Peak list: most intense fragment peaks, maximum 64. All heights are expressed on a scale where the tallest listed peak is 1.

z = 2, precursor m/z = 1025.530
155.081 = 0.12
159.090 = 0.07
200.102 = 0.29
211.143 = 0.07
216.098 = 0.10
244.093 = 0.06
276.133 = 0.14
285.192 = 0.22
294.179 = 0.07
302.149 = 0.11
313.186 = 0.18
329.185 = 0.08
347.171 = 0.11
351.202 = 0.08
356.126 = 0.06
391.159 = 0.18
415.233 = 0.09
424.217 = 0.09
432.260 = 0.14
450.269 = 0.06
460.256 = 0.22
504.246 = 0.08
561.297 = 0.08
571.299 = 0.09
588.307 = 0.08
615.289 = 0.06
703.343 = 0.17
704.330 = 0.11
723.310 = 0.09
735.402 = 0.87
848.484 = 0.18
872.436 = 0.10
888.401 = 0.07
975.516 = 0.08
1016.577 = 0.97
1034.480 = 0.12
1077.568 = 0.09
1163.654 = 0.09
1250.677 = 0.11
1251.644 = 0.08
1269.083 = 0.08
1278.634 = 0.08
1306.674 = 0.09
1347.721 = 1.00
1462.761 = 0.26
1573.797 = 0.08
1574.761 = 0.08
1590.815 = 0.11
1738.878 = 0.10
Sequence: AGALFQDPSFPALPSSLGFK (0.99)
Mods: none
Formula: C97H144N22O27
Intensity explained: 75%
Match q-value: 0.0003
Precursor neutral mass: 2049.045 Da
Termini: one end was not made by the enzyme
Stretches of unproven order: A1-A3, P11-A12, P14-L17, F19-K20
Fragment ions: 200.102 b3, 211.143 int. LP, 216.098 int. QD-CO, 244.093 int. QD, 276.133 int. FQ, 285.192 a4, 294.179 y2, 313.186 b4, 351.202 y3, 391.159 int. FQD, 432.260 a5, 460.256 b5, 504.246 int. LFQD, 588.307 b6, 703.343 b7, 735.402 y7, 848.484 y8, 1016.577 y10, 1034.480 b10, 1163.654 y11, 1250.677 y12, 1347.721 y13, 1462.761 y14, 1573.797 y15-NH3, 1590.815 y15, 1738.878 b18-H2O

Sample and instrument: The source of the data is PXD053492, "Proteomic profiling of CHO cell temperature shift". The sample was sourced from Cricetulus griseus. The sample: strain: CHO-K1 (monoclonal antibody producing); material: cells; medium: SFM-II; treatment: temperature shift to 31 °C. Protease: trypsin. MS instrument: Orbitrap Eclipse | fragmentation: HCD.